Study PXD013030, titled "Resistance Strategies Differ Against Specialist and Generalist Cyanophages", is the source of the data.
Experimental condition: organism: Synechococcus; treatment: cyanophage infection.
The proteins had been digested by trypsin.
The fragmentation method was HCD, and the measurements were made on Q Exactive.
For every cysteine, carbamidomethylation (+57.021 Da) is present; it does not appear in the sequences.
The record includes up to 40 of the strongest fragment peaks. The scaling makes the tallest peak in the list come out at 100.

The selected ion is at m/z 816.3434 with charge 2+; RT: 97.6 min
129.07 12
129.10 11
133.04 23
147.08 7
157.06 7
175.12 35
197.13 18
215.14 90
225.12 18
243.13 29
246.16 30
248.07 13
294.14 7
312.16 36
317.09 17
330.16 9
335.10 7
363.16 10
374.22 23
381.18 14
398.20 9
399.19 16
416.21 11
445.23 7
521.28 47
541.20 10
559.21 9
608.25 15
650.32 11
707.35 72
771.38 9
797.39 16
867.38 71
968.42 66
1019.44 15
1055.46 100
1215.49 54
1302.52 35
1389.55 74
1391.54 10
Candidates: not identified
Precursor neutral mass: 1630.672 Da